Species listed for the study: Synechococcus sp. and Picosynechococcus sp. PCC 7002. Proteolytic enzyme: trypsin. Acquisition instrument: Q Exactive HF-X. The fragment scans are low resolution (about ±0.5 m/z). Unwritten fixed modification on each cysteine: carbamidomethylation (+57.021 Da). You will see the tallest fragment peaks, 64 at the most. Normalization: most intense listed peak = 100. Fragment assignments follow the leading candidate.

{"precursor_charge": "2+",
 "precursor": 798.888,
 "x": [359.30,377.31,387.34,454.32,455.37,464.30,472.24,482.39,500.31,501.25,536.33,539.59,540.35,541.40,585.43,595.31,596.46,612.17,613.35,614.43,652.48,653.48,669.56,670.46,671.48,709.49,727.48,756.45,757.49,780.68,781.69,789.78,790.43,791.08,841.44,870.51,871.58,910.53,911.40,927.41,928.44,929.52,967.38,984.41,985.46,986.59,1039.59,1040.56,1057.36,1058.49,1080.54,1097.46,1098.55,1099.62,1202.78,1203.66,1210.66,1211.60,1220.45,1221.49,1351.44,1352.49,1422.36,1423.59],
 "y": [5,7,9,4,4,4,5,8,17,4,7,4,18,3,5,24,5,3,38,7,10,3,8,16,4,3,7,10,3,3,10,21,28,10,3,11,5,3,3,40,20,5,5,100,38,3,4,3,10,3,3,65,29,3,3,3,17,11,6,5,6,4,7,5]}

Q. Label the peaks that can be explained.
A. 377.31 -> y(3)+ +MAR; 540.35 -> y(4)+ +Y; 756.45 -> y(6)+ +SE; 870.51 -> y(7)+ +N; 927.41 -> y(8)+ +G; 464.30 -> y(8)++; 984.41 -> y(9)+ +G; 1097.46 -> y(10)+ +L; 1210.66 -> y(11)+ +I; 387.34 -> b(4)+; 500.31 -> b(5)+ +I; 613.35 -> b(6)+ +L; 670.46 -> b(7)+ +G; 727.48 -> b(8)+ +G; 841.44 -> b(9)+ +N; 1057.36 -> b(11)+ +SE; 1220.45 -> b(12)+ +Y; 967.38 -> y(9)-NH3+; 1080.54 -> y(10)-NH3+; 482.39 -> b(5)-H2O+; 595.31 -> b(6)-H2O+; 652.48 -> b(7)-H2O+; 709.49 -> b(8)-H2O+; 911.40 -> b(10)-NH3+; 1039.59 -> b(11)-H2O+; 472.24 -> a(5)+; 585.43 -> a(6)+; 789.78 -> p-H2O++; 501.25 -> b(5)+ isotope; 541.40 -> y(4)+ isotope; 596.46 -> b(6)-H2O+ isotope; 614.43 -> b(6)+ isotope; 653.48 -> b(7)-H2O+ isotope; 671.48 -> b(7)+ isotope; 757.49 -> y(6)+ isotope; 871.58 -> y(7)+ isotope; 985.46 -> y(9)+ isotope; 1058.49 -> b(11)+ isotope; 1098.55 -> y(10)+ isotope; 1211.60 -> y(11)+ isotope; 1221.49 -> b(12)+ isotope

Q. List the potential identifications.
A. GTDIILGGNSEYMAR (confidence 0.99)

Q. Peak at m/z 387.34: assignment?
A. The signal at m/z 387.34 is annotated b(4)+: the first 4 residues (GTDI), charge 1+.